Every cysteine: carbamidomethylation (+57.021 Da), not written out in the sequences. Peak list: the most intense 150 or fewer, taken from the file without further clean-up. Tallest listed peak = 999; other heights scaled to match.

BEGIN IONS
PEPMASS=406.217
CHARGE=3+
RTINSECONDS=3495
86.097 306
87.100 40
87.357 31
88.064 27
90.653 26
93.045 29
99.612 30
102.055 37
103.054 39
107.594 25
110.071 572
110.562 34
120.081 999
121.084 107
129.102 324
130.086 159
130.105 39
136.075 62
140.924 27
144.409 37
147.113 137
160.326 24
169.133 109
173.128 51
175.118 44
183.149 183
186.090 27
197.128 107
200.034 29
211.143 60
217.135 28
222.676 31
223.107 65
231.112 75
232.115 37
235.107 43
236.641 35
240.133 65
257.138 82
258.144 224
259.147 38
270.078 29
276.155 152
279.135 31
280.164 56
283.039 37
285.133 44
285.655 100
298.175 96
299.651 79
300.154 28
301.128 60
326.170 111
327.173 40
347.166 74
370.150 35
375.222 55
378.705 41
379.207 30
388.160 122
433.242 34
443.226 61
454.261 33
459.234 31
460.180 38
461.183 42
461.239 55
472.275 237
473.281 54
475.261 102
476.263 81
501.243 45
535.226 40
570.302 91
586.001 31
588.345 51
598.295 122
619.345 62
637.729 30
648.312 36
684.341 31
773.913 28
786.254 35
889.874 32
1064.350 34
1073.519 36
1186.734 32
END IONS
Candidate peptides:
1. PLSYHFPVEK | firm
Molecular formula: C59H85N13O15
Intensity explained: 75%
Cleavages seen: 8 of 9
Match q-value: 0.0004
Source protein: Mesencephalic astrocyte-derived neurotrophic factor (MANF, A0A671W811)
Position in protein: 93-102
Precursor neutral mass: 1215.629 Da
Stretches of unproven order: P1-L2
Interpreted peaks: 147.113 y1+, 276.155 y2+, 375.222 y3+, 472.275 y4+, 236.641 y4++, 619.345 y5+, 378.705 y6++, 211.143 b2+, 298.175 b3+, 461.239 b4+, 598.295 b5+, 299.651 b5++, 129.102 y1-H2O+, 130.086 y1-NH3+, 258.144 y2-H2O+, 454.261 y4-H2O+, 280.164 b3-H2O+, 443.226 b4-H2O+, 183.149 a2+, 433.242 a4+, 570.302 a5+, 169.133 internal-PV-CO, 197.128 internal-PV, 257.138 internal-HF-CO, 285.133 internal-HF, 301.128 internal-YH, 326.170 internal-PVE, 370.150 internal-SYH-H2O, 388.160 internal-SYH, 501.243 internal-LSYH, 535.226 internal-SYHF, 86.097 Imm-L/I, 102.055 Imm-E, 110.071 Imm-H, 120.081 Imm-F, 136.075 Imm-Y, 87.100 Imm-L/I 13C, 121.084 Imm-F 13C, 130.105 y1-H2O+ 13C, 259.147 y2-H2O+ 13C, 300.154 b5++ 13C, 327.173 internal-PVE 13C, 379.207 y6++ 13C, 473.281 y4+ 13C

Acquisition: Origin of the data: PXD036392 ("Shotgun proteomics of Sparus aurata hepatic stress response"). Sample from Sparus aurata. Experimental condition: material: liver; trial: net handling; time: 45 days. Proteolytic enzyme: trypsin. Tandem mass spectra were obtained on Q Exactive.